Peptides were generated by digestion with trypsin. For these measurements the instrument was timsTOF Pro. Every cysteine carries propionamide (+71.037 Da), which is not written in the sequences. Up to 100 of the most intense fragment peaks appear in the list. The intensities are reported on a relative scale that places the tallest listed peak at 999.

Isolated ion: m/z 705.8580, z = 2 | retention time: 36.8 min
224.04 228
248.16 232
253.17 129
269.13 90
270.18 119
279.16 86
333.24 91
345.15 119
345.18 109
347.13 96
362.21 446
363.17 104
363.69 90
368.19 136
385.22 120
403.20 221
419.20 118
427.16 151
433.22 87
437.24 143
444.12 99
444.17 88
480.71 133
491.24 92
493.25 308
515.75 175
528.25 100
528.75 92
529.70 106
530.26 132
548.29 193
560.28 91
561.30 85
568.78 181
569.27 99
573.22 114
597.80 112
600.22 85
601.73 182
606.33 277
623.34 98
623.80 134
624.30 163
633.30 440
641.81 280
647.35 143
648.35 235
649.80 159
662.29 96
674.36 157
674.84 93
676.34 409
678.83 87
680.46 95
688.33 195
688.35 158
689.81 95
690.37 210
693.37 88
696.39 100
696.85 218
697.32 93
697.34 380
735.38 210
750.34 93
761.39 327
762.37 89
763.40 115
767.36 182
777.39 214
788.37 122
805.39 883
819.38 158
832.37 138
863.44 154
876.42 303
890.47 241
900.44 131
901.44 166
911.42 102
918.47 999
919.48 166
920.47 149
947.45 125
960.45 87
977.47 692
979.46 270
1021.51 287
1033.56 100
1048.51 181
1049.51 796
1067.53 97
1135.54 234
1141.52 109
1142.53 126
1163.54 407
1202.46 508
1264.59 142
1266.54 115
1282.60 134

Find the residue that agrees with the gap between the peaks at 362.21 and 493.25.
Gap: 131.04 | Match: methionine (M) | Residue mass: 131.04

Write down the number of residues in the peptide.
The peptide has 11 residues.

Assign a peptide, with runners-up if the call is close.
- LRDYQELMNTK (99%)

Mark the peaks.
248.16 is y2 +TK; 362.21 is y3 +N; 493.25 is y4 +M; 606.33 is y5 +L; 735.38 is y6 +E; 368.19 is y6++; 863.44 is y7 +Q; 1141.52 is y9 +DY; 385.22 is b3 +LRD; 548.29 is b4 +Y; 676.34 is b5 +Q; 805.39 is b6 +E; 403.20 is b6++; 918.47 is b7 +L; 1049.51 is b8 +M; 1163.54 is b9 +N; 1264.59 is b10 +T; 345.18 is y3-NH3; 253.17 is b2-NH3; 788.37 is b6-NH3; 900.44 is b7-H2O; 901.44 is b7-NH3; 623.80 is b10-H2O++; 624.30 is b10-NH3++; 648.35 is a5; 777.39 is a6; 890.47 is a7; 696.85 is precursor-H2O++; 697.34 is precursor-NH3++; 1142.53 is y9 M+1

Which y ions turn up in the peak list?
y2, y3, y4, y5, y6, y7 and y9.

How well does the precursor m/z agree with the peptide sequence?
The m/z calculates to 705.8559, so the error is +2.9 ppm.